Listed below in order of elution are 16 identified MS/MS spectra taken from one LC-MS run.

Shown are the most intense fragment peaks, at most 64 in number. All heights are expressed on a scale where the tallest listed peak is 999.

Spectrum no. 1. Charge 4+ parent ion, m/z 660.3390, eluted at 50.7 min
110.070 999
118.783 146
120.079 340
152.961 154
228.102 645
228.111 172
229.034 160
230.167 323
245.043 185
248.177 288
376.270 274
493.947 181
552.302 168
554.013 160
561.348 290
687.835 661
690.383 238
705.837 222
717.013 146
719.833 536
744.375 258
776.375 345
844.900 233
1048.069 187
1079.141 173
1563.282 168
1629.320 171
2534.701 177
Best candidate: (tmt)-TYRGM(ox)TPGEAEIHFLENAK(tmt)
Confidence in the match: 90%
Mass error: -13.5 ppm
Annotated peaks:
imm(H)	110.070
imm(F)	120.079
cleaved tag	230.167
y1	376.270
y3	561.348
y4	690.383
b11(2+)	719.833
b12(2+)	776.375
b13(2+)	844.900

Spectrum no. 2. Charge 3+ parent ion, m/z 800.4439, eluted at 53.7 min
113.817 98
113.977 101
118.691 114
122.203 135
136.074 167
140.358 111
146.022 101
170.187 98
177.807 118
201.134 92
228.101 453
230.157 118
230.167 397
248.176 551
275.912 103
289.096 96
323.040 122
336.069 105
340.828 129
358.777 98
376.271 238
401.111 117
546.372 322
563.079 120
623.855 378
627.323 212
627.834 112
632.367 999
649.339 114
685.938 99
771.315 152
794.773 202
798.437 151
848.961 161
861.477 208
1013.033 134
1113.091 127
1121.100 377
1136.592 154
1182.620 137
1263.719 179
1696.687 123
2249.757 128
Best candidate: (tmt)-K(tmt)REIYDQFGEEGLK(tmt)
Confidence in the match: 90%
Mass error: -15.3 ppm
Annotated peaks:
imm(Y)	136.074
cleaved tag	230.167
y1	376.271
y3	546.372
b6-NH3(2+)	623.855
b6(2+)	632.367
p-NH3(3+)	794.773
b9(2+)	798.437
y6	861.477
y8	1136.592
b6	1263.719

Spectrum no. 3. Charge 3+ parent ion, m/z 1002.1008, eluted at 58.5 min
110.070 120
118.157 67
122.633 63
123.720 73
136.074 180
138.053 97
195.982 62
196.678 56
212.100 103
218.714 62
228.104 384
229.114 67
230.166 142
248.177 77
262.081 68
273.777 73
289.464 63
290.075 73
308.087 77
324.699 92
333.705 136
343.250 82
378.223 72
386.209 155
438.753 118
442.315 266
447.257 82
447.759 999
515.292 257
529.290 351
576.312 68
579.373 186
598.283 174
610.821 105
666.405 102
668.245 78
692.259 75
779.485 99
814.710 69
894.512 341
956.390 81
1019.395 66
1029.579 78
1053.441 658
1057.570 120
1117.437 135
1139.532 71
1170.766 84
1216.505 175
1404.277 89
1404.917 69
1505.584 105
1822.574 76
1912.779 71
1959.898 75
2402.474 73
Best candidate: (tmt)-IVHSLDYYNTC(cam)EYPNEDEM(ox)PNR
Confidence in the match: 90%
Mass error: -13.7 ppm
Annotated peaks:
imm(H)	110.070
imm(Y)	136.074
int PN	212.100
int LD	229.114
cleaved tag	230.166
int TC(cam)	262.081
int C(cam)E	290.075
b4-H2O(2+)	324.699
b4(2+)	333.705
b1	343.250
y3	386.209
b6-H2O(2+)	438.753
b2	442.315
b6(2+)	447.759
b7(2+)	529.290
b3	579.373
y5-CH4SO	598.283
b8(2+)	610.821
b4	666.405
b5	779.485
b6	894.512
y8-CH4SO	956.390
a7	1029.579
y9-CH4SO	1053.441
b7	1057.570
y9	1117.437
y10-CH4SO	1216.505

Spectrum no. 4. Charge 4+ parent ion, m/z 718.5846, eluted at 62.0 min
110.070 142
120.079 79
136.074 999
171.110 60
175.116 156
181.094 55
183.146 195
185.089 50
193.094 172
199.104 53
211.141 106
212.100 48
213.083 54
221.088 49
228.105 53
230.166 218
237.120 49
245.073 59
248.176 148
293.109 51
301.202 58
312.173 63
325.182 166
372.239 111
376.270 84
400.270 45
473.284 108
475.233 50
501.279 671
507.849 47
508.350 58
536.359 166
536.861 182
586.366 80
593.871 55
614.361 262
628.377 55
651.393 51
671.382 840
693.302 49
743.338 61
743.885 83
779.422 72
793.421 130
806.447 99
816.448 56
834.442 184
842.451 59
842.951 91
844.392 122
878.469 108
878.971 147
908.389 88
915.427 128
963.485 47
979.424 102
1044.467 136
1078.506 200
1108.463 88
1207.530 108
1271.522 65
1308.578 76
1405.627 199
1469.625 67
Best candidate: (tmt)-AAEIGYEDPINPTYEATNAM(ox)YHR
Confidence in the match: 99%
Mass error: -10.1 ppm
Annotated peaks:
imm(H)	110.070
imm(Y)	136.074
int IG	171.110
y1	175.116
int PT-H2O	181.094
int PI-CO	183.146
int DP-CO	185.089
int GY-CO	193.094
int PT	199.104
int PI	211.141
int NP	212.100
int DP	213.083
int GY	221.088
cleaved tag	230.166
int ED	245.073
int YE	293.109
b1	301.202
y2	312.173
int PIN	325.182
b2	372.239
a3	473.284
y3	475.233
b3	501.279
a4	586.366
b4	614.361
b5	671.382
y5	693.302
a6	806.447
b6	834.442
y7-CH4SO	844.392
y7	908.389
y8-CH4SO	915.427
b7	963.485
y8	979.424
y9-CH4SO	1044.467
b8	1078.506
y9	1108.463
y10-CH4SO	1207.530
y10	1271.522
y11-CH4SO	1308.578
y12-CH4SO	1405.627
y12	1469.625

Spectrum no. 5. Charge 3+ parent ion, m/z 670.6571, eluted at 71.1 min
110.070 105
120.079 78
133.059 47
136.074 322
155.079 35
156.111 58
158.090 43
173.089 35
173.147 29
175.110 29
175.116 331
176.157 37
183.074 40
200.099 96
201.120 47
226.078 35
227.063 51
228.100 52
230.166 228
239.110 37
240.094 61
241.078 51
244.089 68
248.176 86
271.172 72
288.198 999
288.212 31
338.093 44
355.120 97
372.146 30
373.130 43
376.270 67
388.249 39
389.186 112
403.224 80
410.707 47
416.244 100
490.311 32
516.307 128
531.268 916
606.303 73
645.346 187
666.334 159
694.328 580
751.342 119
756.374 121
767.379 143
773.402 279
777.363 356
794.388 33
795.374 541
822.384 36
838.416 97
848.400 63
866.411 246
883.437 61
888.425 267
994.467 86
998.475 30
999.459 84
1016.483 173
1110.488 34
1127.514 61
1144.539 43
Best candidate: (tmt)-WDYTAQQDQELDIR
Confidence in the match: 99%
Mass error: -9.9 ppm
Annotated peaks:
imm(Y)	136.074
int TA-H2O	155.079
y1-NH3	158.090
int TA	173.089
y1	175.116
int AQ	200.099
cleaved tag	230.166
int QD	244.089
y2-NH3	271.172
y2	288.198
int DQE-H2O	355.120
int QQD	372.146
int DQE	373.130
a1	388.249
y3	403.224
b1	416.244
y4	516.307
b2	531.268
y5	645.346
a3	666.334
b3	694.328
y6-NH3	756.374
a4	767.379
y6	773.402
b4-H2O	777.363
b4	795.374
a5	838.416
b5-H2O	848.400
b5	866.411
y7	888.425
b6	994.467
y8-H2O	998.475
y8-NH3	999.459
y8	1016.483
y9-NH3	1127.514
y9	1144.539

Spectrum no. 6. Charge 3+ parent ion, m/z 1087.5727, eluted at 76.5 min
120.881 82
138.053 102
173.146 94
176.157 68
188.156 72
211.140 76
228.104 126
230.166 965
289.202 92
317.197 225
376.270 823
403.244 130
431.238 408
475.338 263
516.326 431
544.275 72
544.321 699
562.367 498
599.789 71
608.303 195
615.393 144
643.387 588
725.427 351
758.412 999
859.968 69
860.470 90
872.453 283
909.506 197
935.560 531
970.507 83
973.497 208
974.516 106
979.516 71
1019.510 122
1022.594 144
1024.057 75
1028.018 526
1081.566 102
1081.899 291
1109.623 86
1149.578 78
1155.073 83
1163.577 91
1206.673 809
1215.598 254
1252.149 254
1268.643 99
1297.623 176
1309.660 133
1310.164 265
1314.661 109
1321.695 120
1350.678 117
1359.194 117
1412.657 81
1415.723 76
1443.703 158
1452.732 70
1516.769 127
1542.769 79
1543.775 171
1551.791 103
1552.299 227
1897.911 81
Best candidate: (tmt)-SNLVDNTNQVEVLQRDPSSPLYSVK(tmt)
Confidence in the match: 99%
Mass error: -15.1 ppm
Annotated peaks:
int PL	211.140
cleaved tag	230.166
a1	289.202
b1	317.197
y1	376.270
a2	403.244
b2	431.238
y2	475.338
a3	516.326
b3	544.321
y3	562.367
a4	615.393
b4	643.387
y4	725.427
b5	758.412
y13(2+)	859.968
y13(2+) M+1	860.470
b6	872.453
y14(2+)	909.506
y6	935.560
b15(2+)	970.507
b7	973.497
b16-NH3(2+)	1019.510
y7	1022.594
b16(2+)	1028.018
p-H2O(3+)	1081.566
p-NH3(3+)	1081.899
y8	1109.623
b19(2+)	1163.577
y9	1206.673
b9	1215.598
y20(2+)	1252.149
b21(2+)	1268.643
y21(2+)	1309.660
y21(2+) M+1	1310.164
b10	1314.661
y10	1321.695
y22-NH3(2+)	1350.678
y22(2+)	1359.194
b11	1443.703
b12	1542.769

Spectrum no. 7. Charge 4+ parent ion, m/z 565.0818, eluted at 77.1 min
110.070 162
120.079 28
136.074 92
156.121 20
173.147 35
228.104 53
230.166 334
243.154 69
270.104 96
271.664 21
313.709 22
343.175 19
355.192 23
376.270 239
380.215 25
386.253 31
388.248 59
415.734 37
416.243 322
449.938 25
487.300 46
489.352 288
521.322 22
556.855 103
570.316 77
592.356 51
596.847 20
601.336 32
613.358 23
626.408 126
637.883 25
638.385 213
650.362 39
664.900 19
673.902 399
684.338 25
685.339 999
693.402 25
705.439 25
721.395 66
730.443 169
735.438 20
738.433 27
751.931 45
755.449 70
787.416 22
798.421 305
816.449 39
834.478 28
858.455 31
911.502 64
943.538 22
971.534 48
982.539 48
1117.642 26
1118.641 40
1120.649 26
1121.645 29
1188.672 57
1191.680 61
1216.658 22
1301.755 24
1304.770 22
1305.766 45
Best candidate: (tmt)-WPGDILAYK(tmt)EHLK(tmt)
Confidence in the match: 99%
Mass error: -11.4 ppm
Annotated peaks:
imm(H)	110.070
imm(Y)	136.074
cleaved tag	230.166
int PGD	270.104
y3(2+)	313.709
y1	376.270
a1	388.248
b1	416.243
y8(3+)	487.300
y2	489.352
int YK(tmt)	521.322
y5(2+)	556.855
b3	570.316
int AYK(tmt)	592.356
y3	626.408
y6(2+)	638.385
int YK(tmt)E	650.362
y7-H2O(2+)	664.900
y7(2+)	673.902
b4	685.339
int LAYK(tmt)	705.439
int AYK(tmt)E	721.395
y8(2+)	730.443
b9(2+)	751.931
y4	755.449
int YK(tmt)EH	787.416
b5	798.421
b10(2+)	816.449
b6	911.502
b7	982.539

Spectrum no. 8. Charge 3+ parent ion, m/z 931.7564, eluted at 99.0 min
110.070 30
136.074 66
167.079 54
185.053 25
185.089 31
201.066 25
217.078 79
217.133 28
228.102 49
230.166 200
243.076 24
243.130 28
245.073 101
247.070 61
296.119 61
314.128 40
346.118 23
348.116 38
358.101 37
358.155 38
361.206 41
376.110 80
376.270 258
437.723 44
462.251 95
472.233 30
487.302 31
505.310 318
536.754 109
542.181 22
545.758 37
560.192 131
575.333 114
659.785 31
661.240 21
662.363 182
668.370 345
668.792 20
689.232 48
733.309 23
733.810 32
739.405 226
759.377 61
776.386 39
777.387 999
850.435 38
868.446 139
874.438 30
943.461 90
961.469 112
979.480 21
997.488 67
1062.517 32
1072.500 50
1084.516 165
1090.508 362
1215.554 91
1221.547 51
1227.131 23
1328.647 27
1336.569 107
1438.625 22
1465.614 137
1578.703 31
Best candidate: (tmt)-MTLSDPSEMDELMSEEAYEK(tmt)
Confidence in the match: 99%
Mass error: -13.4 ppm
Annotated peaks:
imm(Y)	136.074
int PS-H2O	167.079
int PS	185.089
int SE	217.078
cleaved tag	230.166
int EL	243.130
int DE	245.073
int MD	247.070
int PSE-H2O	296.119
int PSE	314.128
int SEE	346.118
int SEM	348.116
int EMD-H2O	358.101
int DEL	358.155
b1	361.206
int EMD	376.110
y1	376.270
b2	462.251
y2-H2O	487.302
y2	505.310
int PSEMD	560.192
b3	575.333
b4	662.363
y3	668.370
int PSEMDE	689.232
y4	739.405
b5-H2O	759.377
b5	777.387
y5-H2O	850.435
y5	868.446
b6	874.438
b7-H2O	943.461
b7	961.469
y6-H2O	979.480
y6	997.488
a8	1062.517
b8-H2O	1072.500
y7	1084.516
b8	1090.508
y8	1215.554
b9	1221.547
y9	1328.647
b10	1336.569
b11	1465.614
b12	1578.703

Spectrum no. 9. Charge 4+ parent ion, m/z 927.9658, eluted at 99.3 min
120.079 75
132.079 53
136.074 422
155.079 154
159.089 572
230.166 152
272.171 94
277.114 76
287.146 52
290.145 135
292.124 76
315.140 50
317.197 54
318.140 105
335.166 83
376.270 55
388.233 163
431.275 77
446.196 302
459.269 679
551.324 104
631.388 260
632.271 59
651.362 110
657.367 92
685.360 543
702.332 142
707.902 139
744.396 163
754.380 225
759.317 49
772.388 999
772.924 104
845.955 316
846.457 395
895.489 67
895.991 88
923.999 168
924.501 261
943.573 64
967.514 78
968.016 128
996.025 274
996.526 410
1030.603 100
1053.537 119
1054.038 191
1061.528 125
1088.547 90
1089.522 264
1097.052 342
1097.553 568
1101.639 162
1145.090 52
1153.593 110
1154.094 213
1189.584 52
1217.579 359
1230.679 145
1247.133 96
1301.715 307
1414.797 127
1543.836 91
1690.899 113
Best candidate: (tmt)-SAAPESPGYQWLSDGSGVFEIAEASGVRPGTK(tmt)
Confidence in the match: 99%
Mass error: -13.4 ppm
Annotated peaks:
imm(F)	120.079
imm(Y)	136.074
int PG	155.079
imm(W)	159.089
cleaved tag	230.166
int FE	277.114
int QW-CO	287.146
int YQ	292.124
int QW	315.140
b1	317.197
int PGY	318.140
y1	376.270
b2	388.233
a3	431.275
int PGYQ	446.196
b3	459.269
y9(2+)	551.324
y4	631.388
int PGYQW	632.271
y11(2+)	651.362
a5	657.367
b5	685.360
y12(2+)	707.902
a6	744.396
b6-H2O	754.380
b6	772.388
y14(2+)	845.955
y14(2+) M+1	846.457
y15(2+)	895.489
y15(2+) M+1	895.991
y16(2+)	923.999
y16(2+) M+1	924.501
y7	943.573
y17(2+)	967.514
y17(2+) M+1	968.016
y18(2+)	996.025
y18(2+) M+1	996.526
y8	1030.603
y19(2+)	1053.537
y19(2+) M+1	1054.038
a9	1061.528
y20-NH3(2+)	1088.547
b9	1089.522
y20(2+)	1097.052
y20(2+) M+1	1097.553
y9	1101.639
y21-NH3(2+)	1145.090
y21(2+)	1153.593
y21(2+) M+1	1154.094
a10	1189.584
b10	1217.579
y10	1230.679
y11	1301.715
y12	1414.797
y13	1543.836
y14	1690.899

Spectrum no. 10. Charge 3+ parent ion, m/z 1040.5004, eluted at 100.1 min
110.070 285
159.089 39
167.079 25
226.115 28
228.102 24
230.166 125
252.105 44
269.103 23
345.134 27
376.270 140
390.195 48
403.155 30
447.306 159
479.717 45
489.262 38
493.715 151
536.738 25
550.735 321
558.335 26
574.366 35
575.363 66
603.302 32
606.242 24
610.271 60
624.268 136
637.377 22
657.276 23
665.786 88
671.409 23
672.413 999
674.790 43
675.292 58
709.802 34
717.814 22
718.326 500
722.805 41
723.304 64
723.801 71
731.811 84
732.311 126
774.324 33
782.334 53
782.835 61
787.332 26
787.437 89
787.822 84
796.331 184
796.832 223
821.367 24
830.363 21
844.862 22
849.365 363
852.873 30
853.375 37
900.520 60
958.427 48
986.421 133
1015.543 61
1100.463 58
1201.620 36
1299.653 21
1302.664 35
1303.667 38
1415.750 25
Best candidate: (tmt)-C(cam)VNDMHNFTNEILTWDLDPQAK(tmt)
Confidence in the match: 99%
Mass error: -14.9 ppm
Annotated peaks:
imm(H)	110.070
imm(W)	159.089
int PQ	226.115
cleaved tag	230.166
int HN	252.105
int MH	269.103
int TNE	345.134
y1	376.270
b1	390.195
int TWD	403.155
y2	447.306
b2	489.262
b6(2+)	493.715
b7(2+)	550.735
y3-NH3	558.335
y3	575.363
b3	603.302
b8(2+)	624.268
b9-H2O(2+)	665.786
y4	672.413
b9(2+)	674.790
b9(2+) M+1	675.292
b4	718.326
b10-H2O(2+)	722.805
b10-NH3(2+)	723.304
b10-NH3(2+) M+1	723.801
b10(2+)	731.811
b10(2+) M+1	732.311
b11-H2O(2+)	787.332
y5	787.437
b11-NH3(2+)	787.822
b11(2+)	796.331
b11(2+) M+1	796.832
a5	821.367
b5	849.365
b12(2+)	852.873
b12(2+) M+1	853.375
y6	900.520
a6	958.427
b6	986.421
y7	1015.543
b7	1100.463
y8	1201.620
y9	1302.664
y9 M+1	1303.667
y10	1415.750

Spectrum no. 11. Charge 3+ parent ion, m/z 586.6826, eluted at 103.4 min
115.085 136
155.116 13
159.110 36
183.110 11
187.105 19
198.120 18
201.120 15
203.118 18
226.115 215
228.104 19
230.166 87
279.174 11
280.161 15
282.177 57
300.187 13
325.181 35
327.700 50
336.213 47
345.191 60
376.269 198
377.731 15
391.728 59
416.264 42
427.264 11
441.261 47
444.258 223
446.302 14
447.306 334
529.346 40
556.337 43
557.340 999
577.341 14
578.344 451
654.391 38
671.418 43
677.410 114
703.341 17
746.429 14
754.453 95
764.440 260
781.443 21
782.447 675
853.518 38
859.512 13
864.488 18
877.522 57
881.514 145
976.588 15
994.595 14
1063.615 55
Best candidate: (tmt)-DVLPQVLSVMAK(tmt)
Confidence in the match: 99%
Mass error: -15.2 ppm
Annotated peaks:
int SV-CO	159.110
int LS-H2O	183.110
int SV	187.105
int PQ-CO	198.120
int LS	201.120
int PQ	226.115
cleaved tag	230.166
int VLS-H2O	282.177
int VLS	300.187
int PQV	325.181
b1	345.191
y1	376.269
a2	416.264
b2	444.258
y2	447.306
a3	529.346
b3	557.340
y3	578.344
b4	654.391
y4	677.410
y5-H2O	746.429
a5	754.453
y5	764.440
b5	782.447
a6	853.518
y6-H2O	859.512
b6-NH3	864.488
y6	877.522
b6	881.514
y7	976.588
b7	994.595
b8-H2O	1063.615

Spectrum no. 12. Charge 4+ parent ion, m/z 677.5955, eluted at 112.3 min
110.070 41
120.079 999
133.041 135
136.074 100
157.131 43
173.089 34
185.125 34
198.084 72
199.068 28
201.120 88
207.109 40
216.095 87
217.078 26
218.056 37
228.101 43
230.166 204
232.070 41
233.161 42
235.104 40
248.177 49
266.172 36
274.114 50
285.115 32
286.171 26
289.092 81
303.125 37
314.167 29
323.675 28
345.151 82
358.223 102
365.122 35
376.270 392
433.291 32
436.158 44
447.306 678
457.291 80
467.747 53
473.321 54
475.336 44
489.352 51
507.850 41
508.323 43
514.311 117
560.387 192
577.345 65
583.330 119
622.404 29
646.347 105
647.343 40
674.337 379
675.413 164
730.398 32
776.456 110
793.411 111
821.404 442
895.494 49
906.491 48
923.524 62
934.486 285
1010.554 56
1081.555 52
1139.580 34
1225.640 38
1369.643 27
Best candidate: (tmt)-QVGC(cam)FLFGC(cam)AISQSFTDIAK(tmt)
Confidence in the match: 99%
Mass error: -14.3 ppm
Annotated peaks:
imm(F)	120.079
imm(C(cam))	133.041
int AI-CO	157.131
int AI	185.125
int SQ-H2O	198.084
int TD-H2O	199.068
int IS	201.120
int SF-CO	207.109
int SQ	216.095
int TD	217.078
int GC(cam)	218.056
cleaved tag	230.166
int C(cam)A	232.070
int SF	235.104
int SQS-H2O	285.115
int GC(cam)A	289.092
int SQS	303.125
int C(cam)AI	345.151
b1	358.223
int GC(cam)F	365.122
y1	376.270
int FGC(cam)A	436.158
y2	447.306
b2	457.291
b3	514.311
y3	560.387
a4	646.347
b4	674.337
y4	675.413
y5	776.456
a5	793.411
b5	821.404
y6-NH3	906.491
y6	923.524
b6	934.486
y7	1010.554
b7	1081.555
y9	1225.640
b10	1369.643

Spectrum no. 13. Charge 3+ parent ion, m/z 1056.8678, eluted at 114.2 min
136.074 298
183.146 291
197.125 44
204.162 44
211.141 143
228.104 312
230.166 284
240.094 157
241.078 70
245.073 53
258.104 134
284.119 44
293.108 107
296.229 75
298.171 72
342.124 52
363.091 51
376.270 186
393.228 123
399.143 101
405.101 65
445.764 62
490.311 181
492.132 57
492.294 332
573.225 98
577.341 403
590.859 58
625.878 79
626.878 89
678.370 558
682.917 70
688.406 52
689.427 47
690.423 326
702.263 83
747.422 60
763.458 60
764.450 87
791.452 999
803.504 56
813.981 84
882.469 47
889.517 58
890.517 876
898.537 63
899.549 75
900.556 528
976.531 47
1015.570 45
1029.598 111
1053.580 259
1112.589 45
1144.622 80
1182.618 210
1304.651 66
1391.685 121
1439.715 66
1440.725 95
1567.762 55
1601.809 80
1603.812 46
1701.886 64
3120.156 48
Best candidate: (tmt)-YVWLVYEQEQPLSC(cam)DEPILSNK(tmt)
Confidence in the match: 99%
Mass error: -13.9 ppm
Annotated peaks:
imm(Y)	136.074
int PL-CO	183.146
int PL	211.141
cleaved tag	230.166
int EQ-H2O	240.094
int DE	245.073
int EQ	258.104
int YE	293.108
int PLS	298.171
int DEP	342.124
int SC(cam)D	363.091
y1	376.270
b1	393.228
int C(cam)DE	405.101
y2	490.311
int SC(cam)DE	492.132
b2	492.294
int PLSC(cam)D	573.225
y3	577.341
b3	678.370
y4	690.423
int PLSC(cam)DE	702.263
a4	763.458
b4	791.452
y5	803.504
b5	890.517
y6	900.556
y7	1029.598
b6	1053.580
y8	1144.622
b7	1182.618
y9	1304.651
y10	1391.685
b9	1439.715
b9 M+1	1440.725
b10	1567.762
y12	1601.809

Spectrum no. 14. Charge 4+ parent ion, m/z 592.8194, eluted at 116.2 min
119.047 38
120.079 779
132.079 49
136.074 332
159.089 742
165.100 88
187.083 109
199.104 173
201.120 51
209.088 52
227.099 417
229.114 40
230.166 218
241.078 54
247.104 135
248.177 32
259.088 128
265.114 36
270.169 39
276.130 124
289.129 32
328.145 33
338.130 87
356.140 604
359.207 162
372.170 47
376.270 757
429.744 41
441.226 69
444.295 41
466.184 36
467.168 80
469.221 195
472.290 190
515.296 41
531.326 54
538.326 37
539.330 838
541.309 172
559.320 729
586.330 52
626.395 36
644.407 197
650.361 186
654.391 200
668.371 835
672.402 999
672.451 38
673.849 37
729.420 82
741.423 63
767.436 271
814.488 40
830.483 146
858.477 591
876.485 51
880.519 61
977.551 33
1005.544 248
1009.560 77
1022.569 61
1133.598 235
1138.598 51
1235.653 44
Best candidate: (tmt)-EISLWFQPEELVEYK(tmt)
Confidence in the match: 99%
Mass error: -11.9 ppm
Annotated peaks:
imm(F)	120.079
imm(Y)	136.074
imm(W)	159.089
int PE-CO	199.104
int IS	201.120
int PE-H2O	209.088
int PE	227.099
int VE	229.114
cleaved tag	230.166
int EE-H2O	241.078
int EE	259.088
y2(2+)	270.169
int FQ	276.130
int PEE-H2O	338.130
int PEE	356.140
b1	359.207
int EEL	372.170
y1	376.270
a2	444.295
int PEEL	469.221
b2	472.290
a3	531.326
y2	539.330
b3-H2O	541.309
b3	559.320
a4	644.407
y3-H2O	650.361
b4-H2O	654.391
y3	668.371
b4	672.402
y9-NH3(2+)	673.849
y4	767.436
a5	830.483
b5	858.477
y5	880.519
a6	977.551
b6	1005.544
y6	1009.560
b7	1133.598
y7	1138.598
y8	1235.653

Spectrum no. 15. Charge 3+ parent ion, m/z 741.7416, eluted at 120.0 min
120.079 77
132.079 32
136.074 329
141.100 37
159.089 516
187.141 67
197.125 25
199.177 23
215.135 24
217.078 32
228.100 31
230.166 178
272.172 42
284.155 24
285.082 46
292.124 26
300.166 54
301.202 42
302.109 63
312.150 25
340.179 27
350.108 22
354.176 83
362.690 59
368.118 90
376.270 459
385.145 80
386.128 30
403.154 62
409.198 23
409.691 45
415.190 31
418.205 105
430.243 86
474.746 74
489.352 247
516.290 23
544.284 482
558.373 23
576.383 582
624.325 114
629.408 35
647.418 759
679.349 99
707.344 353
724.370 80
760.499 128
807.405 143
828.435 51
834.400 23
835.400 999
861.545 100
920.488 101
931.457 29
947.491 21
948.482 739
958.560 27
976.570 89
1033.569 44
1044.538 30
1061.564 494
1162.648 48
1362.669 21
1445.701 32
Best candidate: (tmt)-AENYQLLWDTIASLK(tmt)
Confidence in the match: 99%
Mass error: -14.5 ppm
Annotated peaks:
imm(Y)	136.074
imm(W)	159.089
int TI-CO	187.141
int TI-H2O	197.125
int TI	215.135
int DT	217.078
cleaved tag	230.166
int LW-CO	272.172
int YQ	292.124
int LW	300.166
b1	301.202
int WD	302.109
y1	376.270
int WDT-H2O	385.145
int WDT	403.154
int LWD	415.190
b2	430.243
y2	489.352
a3	516.290
b3	544.284
y3-H2O	558.373
y3	576.383
y4-H2O	629.408
y4	647.418
a4	679.349
b4	707.344
y5	760.499
a5	807.405
b5	835.400
y6	861.545
a6	920.488
b6-NH3	931.457
b6	948.482
y7-H2O	958.560
y7	976.570
a7	1033.569
b7-NH3	1044.538
b7	1061.564
y8	1162.648
b9	1362.669
b10-H2O	1445.701

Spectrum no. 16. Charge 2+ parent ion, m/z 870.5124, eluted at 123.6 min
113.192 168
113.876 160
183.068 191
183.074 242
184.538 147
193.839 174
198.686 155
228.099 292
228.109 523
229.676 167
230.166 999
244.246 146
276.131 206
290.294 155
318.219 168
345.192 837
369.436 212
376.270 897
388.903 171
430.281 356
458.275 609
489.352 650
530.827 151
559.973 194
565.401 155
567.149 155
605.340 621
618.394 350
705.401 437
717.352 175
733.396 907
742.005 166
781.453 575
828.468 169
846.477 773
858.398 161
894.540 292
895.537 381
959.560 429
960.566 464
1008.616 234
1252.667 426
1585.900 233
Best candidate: (tmt)-DLFQLIYELK(tmt)
Confidence in the match: 99%
Mass error: -9.9 ppm
Annotated peaks:
cleaved tag	230.166
int FQ	276.131
b1	345.192
y1	376.270
a2	430.281
b2	458.275
y2	489.352
b3	605.340
y3	618.394
a4	705.401
b4	733.396
y4	781.453
b5-H2O	828.468
b5	846.477
y5	894.540
b6	959.560
b6 M+1	960.566

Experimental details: Species of origin: Mus musculus. Conditions of this sample: run type: fraction series; material: striatum; mixed conditions: vehicle + L-dopa and sitagliptin + L-dopa; fraction: fraction 03. Proteolysis was carried out with trypsin. Recorded with HCD fragmentation (instrument: Orbitrap Exploris 240).